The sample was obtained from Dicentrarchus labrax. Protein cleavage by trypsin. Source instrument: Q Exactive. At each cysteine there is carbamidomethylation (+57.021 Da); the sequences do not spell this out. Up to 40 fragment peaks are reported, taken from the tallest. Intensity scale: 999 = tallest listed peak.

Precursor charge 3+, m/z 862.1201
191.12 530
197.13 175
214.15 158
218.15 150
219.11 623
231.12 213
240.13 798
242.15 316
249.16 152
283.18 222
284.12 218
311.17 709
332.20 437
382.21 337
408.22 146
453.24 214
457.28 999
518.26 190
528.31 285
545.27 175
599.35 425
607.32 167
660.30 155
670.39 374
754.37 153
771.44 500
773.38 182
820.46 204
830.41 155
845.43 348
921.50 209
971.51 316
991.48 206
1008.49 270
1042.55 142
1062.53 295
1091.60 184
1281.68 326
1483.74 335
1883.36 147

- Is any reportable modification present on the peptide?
  No, there is none to report.

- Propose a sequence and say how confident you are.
  1) AFLADPSAFAAVAAPAAAAETAAAPAAAK (99%)

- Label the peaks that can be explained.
  * 457.28 = y(5)
* 240.13 = AAP internal
* 311.17 = AAPA internal
* 219.11 = b(2)
* 191.12 = a(2)
* 771.44 = y(9)
* 332.20 = b(3)
* 599.35 = y(7)
* 670.39 = y(8)
* 382.21 = PAAAA internal
* 1281.68 = y(15)
* 971.51 = y(11)
* 242.15 = AAV internal
* 1062.53 = b(11)
* 528.31 = y(6)
* 284.12 = ADP internal
* 991.48 = b(10)
* 518.26 = b(5)
* 773.38 = b(8)
* 545.27 = PSAFAA internal
* 218.15 = y(2)
* 1042.55 = y(12)

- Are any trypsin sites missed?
  Zero.

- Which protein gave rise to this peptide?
  60S acidic ribosomal protein P0 (A0A8C4DFZ8), residues 273 to 301; it is shared, with other genes numbering 2.

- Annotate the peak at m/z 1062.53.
  That's b(11) at m/z 1062.53, in other words the first 11 residues (AFLADPSAFAA), charge 1+.

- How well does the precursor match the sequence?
  Against the calculated m/z of 862.1184, the error is +2.0 ppm.